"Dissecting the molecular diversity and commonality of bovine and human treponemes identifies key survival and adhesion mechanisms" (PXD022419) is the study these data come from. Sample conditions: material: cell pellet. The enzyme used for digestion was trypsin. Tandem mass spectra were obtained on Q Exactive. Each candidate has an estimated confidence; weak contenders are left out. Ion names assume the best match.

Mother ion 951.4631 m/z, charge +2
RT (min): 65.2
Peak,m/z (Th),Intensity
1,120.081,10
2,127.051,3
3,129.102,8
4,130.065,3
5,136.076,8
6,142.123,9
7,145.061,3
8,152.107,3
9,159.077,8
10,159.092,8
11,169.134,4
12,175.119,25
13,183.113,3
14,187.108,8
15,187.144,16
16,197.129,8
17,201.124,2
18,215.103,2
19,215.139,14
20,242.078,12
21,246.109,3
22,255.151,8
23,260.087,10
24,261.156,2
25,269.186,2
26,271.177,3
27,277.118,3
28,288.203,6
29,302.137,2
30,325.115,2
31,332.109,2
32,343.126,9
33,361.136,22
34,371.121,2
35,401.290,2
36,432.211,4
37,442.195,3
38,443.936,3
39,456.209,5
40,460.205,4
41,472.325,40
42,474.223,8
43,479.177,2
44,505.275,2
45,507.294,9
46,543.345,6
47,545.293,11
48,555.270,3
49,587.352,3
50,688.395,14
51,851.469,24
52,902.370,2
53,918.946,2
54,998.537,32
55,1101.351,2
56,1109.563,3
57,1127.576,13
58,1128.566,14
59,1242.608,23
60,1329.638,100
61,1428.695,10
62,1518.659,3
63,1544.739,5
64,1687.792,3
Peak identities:
  120.081 immonium F
  127.051 internal GS-H2O
  136.076 immonium Y
  145.061 internal GS
  159.077 internal TG
  175.119 y(1)+
  187.108 internal VS
  187.144 a(2)+
  197.129 b(2)-H2O+
  215.103 internal DV
  215.139 b(2)+
  242.078 internal GSD-H2O
  246.109 internal TGS
  260.087 internal GSD
  271.177 y(2)-NH3+
  277.118 internal EF
  288.203 y(2)+
  302.137 internal SDV
  332.109 internal SDE
  361.136 internal TGSD
  401.290 y(3)+
  456.209 b(5)-H2O+
  472.325 y(4)+
  474.223 b(5)+
  479.177 internal SDEF
  555.270 b(6)-H2O+
  587.352 y(5)+
  688.395 y(6)+
  851.469 y(7)+
  998.537 y(8)+
  1109.563 y(9)-H2O+
  1127.576 y(9)+
  1242.608 y(10)+
  1329.638 y(11)+
  1428.695 y(12)+
  1687.792 y(15)+
Possible sequences:
#1 LTGSDVSDEFYTDALLR: very strong
Calculated mass: 1900.9054 Da; Cleavages seen: 13 of 16; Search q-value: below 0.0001; Protein: UDP-N-acetylmuramate--L-alanine ligase (murC, A0AA87TF50); Measured neutral mass: 1900.912 Da